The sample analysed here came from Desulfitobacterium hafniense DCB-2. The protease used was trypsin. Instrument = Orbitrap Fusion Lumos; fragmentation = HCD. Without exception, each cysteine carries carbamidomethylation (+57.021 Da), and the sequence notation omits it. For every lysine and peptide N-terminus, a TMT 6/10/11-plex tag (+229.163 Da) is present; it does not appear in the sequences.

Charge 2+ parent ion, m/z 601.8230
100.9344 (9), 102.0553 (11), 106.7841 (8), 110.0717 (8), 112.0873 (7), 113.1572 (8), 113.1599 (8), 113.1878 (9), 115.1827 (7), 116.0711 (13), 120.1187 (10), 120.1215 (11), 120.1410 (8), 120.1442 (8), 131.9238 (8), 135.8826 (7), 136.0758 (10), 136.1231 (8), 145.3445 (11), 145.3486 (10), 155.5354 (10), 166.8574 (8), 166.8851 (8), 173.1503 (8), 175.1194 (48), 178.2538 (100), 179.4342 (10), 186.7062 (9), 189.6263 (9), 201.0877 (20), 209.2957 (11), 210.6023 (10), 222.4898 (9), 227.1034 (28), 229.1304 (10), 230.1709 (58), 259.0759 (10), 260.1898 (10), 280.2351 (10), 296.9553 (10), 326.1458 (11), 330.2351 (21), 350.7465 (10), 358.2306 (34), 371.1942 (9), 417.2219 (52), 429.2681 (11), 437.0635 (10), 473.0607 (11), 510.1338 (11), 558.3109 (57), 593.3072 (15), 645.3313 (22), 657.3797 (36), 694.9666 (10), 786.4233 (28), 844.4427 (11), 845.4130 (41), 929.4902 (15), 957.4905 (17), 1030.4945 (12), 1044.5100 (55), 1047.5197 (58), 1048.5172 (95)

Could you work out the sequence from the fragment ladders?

The precursor appears at m/z 601.8230 with charge 2+; its neutral mass is 1201.631 Da.

y ions, from the C-terminus, starting at water plus a proton (19.018):
y1 175.1194: +156.1016 = R
y 417.2219: +242.1025 = a gap that could be N + Q
y 645.3313: +228.1094 = a gap that could be D + L/I, or E + V, or M + P
y 845.4130: +200.0817 = a gap that could be A + E
From: last y ion; to: whole peptide (MH+); difference: 357.23 = Q with the terminal +229.16

b ions, from the N-terminus, starting at a proton (1.007):
b1 358.2306: +357.2233 = Q with the terminal +229.16
b2 429.2681: +71.0375 = A
b3 558.3109: +129.0428 = E
b4 657.3797: +99.0688 = V
b5 786.4233: +129.0436 = E
b7 957.4905: +171.0672 = a gap that could be G + N
Whole peptide (MH+, less water) minus the last b ion: 227.14 = a gap that could be A + R, or L/I + N, or Q + V

Given the precursor mass, the b ion at 957.4905 and the y ion at 175.1194 break bonds that are 71.04 apart: A

Putting the steps together: QAEVE[gap 171.0672]AR. This is not a full sequence.

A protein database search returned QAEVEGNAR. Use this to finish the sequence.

171.0672 = GN (calculated 171.064)
Calculated mass 1201.625 Da; observed 1201.631 Da.

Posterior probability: 0.99
Marked peaks:
- immonium E, 102.0553
- immonium R-17, 112.0873
- y1, 175.1194
- y2-17, 229.1304
- intact tag, 230.1709
- a1, 330.2351
- b1, 358.2306
- y4, 417.2219
- b2, 429.2681
- b3, 558.3109
- prec-17(2+), 593.3072
- y6, 645.3313
- b4, 657.3797
- b5, 786.4233
- y8, 845.4130
- a7, 929.4902
- b7, 957.4905